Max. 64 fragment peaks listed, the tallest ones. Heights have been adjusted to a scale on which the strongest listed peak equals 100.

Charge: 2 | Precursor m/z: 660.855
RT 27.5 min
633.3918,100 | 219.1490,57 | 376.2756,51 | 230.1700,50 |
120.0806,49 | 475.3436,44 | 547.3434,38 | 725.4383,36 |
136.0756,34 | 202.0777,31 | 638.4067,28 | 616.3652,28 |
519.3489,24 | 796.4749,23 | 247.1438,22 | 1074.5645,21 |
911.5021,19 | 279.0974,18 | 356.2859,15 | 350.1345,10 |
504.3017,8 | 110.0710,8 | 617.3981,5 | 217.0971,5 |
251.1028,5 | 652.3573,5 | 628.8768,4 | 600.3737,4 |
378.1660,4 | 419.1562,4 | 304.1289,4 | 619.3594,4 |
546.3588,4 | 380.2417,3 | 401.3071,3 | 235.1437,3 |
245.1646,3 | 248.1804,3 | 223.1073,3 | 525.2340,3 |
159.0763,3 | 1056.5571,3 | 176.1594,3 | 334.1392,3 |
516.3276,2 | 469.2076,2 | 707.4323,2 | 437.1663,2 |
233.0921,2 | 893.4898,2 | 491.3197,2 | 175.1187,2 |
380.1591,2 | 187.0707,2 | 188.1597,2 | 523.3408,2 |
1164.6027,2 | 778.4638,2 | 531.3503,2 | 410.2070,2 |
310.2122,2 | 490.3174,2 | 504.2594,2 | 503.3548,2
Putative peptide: FVYDASYVK(+229.16) - 99%
Share of listed intensity explained: 60%
Bond coverage: 7 of 8
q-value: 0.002
Protein match: SusC/RagA family TonB-linked outer membrane protein (AOB46_06790, A0A0N0IX52)
Order taken from the database: F1-V2
Ion assignments: 219.15 = a_2, 376.28 = y_1, 230.17 = cleaved tag, 120.08 = imm(F), 475.34 = y_2, 725.44 = y_4, 136.08 = imm(Y), 638.41 = y_3, 796.47 = y_5, 247.14 = b_2, 1074.56 = y_7, 911.50 = y_6, 279.10 = int(YD), 350.13 = int(YDA), 251.10 = int(SY), 378.17 = int(VYD), 223.11 = int(SY-CO), 525.23 = b_4, 159.08 = int(AS), 1056.56 = y_7-H2O, 707.43 = y_4-H2O, 437.17 = int(YDAS), 233.09 = int(SY-H2O), 893.49 = y_6-H2O, 187.07 = int(DA), 778.46 = y_5-H2O, 410.21 = b_3

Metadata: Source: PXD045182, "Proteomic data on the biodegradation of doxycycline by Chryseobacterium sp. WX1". The biological source of the sample is Chryseobacterium sp. P567. Sample conditions: strain: WX1; material: cells; time: 24 h; medium: doxycycline degradation medium. Proteolysis: trypsin. Spectra were recorded on Orbitrap Exploris 480 using HCD fragmentation.